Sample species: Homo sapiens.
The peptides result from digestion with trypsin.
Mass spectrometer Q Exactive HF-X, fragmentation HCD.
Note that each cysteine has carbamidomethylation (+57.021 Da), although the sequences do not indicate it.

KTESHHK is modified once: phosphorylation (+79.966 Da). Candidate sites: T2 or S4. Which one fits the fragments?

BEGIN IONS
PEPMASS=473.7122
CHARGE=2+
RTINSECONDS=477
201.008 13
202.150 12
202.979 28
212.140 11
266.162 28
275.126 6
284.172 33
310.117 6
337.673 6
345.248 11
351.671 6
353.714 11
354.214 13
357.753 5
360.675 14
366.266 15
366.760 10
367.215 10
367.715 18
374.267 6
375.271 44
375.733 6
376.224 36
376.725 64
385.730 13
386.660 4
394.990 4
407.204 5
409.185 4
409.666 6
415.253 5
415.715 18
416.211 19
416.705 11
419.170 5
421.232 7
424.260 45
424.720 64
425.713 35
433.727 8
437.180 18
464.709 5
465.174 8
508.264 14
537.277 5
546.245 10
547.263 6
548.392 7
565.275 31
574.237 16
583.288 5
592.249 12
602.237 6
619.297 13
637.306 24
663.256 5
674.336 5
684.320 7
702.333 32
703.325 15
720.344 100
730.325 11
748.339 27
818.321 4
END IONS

With the modification at T2, the peptide reads KT[Phospho]ESHHK. Fits T2, not S4: b2 at 310.117, y4 at 508.264 and y5 at 637.306.

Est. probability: 0.99
Peak labels: y2 (284.172); y3 (421.232); y4 (508.264); y5 (637.306); y6 (818.321); y6 2+ (409.666); b2 (310.117); b5 (663.256); y2-H2O (266.162); y5-H2O (619.297); y6-H3PO4 (720.344); y6-H3PO4 2+ (360.675); b2-H3PO4 (212.140); b5-H3PO4 (565.275); b6-H3PO4 (702.333); b6-H3PO4 2+ (351.671); p-H3PO4 2+ (424.720); p-H2O 2+ (464.709)